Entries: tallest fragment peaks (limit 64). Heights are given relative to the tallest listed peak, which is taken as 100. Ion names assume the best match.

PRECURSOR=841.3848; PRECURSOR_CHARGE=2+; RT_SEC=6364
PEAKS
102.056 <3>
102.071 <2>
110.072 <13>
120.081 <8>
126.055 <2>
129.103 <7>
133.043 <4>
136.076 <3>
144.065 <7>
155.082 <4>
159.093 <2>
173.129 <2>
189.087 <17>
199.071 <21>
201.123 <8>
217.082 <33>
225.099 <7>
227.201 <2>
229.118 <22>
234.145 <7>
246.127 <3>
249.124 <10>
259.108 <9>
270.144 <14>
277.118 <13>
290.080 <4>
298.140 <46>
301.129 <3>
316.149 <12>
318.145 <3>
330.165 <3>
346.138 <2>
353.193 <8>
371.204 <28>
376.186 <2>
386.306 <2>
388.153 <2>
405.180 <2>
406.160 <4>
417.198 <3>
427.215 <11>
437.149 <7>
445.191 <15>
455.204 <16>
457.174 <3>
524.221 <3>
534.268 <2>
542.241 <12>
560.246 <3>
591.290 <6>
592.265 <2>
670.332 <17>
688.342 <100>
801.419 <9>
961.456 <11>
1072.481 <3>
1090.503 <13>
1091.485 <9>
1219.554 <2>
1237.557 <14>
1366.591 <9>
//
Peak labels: 234.15 [y2 +SK]; 371.20 [y3 +H]; 534.27 [y4 +Y]; 591.29 [y5 +G]; 688.34 [y6 +P]; 801.42 [y7 +I]; 961.46 [y8 +C(cam)]; 1090.50 [y9 +E]; 1237.56 [y10 +F]; 1366.59 [y11 +E]; 217.08 [b2 +DT]; 316.15 [b3 +V]; 445.19 [b4 +E]; 592.27 [b5 +F]; 1091.49 [b9]; 129.10 [y1-H2O]; 353.19 [y3-H2O]; 670.33 [y6-H2O]; 1072.48 [y9-H2O]; 1219.55 [y10-H2O]; 199.07 [b2-H2O]; 298.14 [b3-H2O]; 189.09 [a2]; 417.20 [a4]; 155.08 [int PG]; 173.13 [int TV-CO]; 201.12 [int TV]; 225.10 [int HS]; 229.12 [int VE]; 249.12 [int EF-CO]; 259.11 [int EF-H2O]; 277.12 [int EF]; 290.08 [int EC(cam)]; 301.13 [int YH]; 318.15 [int PGY]; 330.17 [int TVE]; 376.19 [int VEF]; 388.15 [int EFE-H2O]; 406.16 [int EFE]; 437.15 [int FEC(cam)]; 455.20 [int PGYH]; 102.06 [imm. E]; 110.07 [imm. H]; 120.08 [imm. F]; 133.04 [imm. C(cam)]; 136.08 [imm. Y]
Peptide call: DTVEFEC(cam)IPGYHSK - very high
Chemical formula: C74H108N18O25S
Precursor error: +5.7 ppm
Share of listed intensity explained: 88%
Bond coverage: 11 of 13
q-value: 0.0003
Protein match: Complement factor H (CFH, A0A8C0S2A6)
Position in protein: 1199-1212

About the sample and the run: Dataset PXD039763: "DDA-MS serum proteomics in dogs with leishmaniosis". The sample derives from Canis lupus familiaris. The proteins were cleaved with trypsin. The mass spectrometer was Q Exactive.